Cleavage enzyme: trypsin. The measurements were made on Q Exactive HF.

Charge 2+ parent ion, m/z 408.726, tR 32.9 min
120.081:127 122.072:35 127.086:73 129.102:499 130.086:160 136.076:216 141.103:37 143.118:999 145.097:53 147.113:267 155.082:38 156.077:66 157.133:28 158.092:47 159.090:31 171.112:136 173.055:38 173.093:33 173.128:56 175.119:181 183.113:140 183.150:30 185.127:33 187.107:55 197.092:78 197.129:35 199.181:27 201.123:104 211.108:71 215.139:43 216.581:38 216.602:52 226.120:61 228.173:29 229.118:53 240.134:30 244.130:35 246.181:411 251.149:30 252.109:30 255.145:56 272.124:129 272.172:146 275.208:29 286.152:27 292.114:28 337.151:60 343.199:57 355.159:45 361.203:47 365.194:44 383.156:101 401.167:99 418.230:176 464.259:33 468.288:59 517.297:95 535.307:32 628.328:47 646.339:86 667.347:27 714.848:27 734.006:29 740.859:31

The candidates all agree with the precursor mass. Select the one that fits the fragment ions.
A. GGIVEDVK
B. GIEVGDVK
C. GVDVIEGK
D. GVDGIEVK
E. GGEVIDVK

Candidate B: GIEVGDVK. Count of matched b and y ions: 3 for A, 6 for B, 2 for C, 3 for D and 3 for E.

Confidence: 0.99
Explained peaks:
147.113: y1+
246.181: y2+
418.230: y4+
517.297: y5+
646.339: y6+
171.112: b2+
129.102: y1-H2O+
130.086: y1-NH3+
343.199: y3-H2O+
628.328: y6-H2O+
143.118: a2+
173.055: int GD
201.123: int EV-CO
211.108: int EV-H2O
229.118: int EV
272.124: int VGD
401.167: int EVGD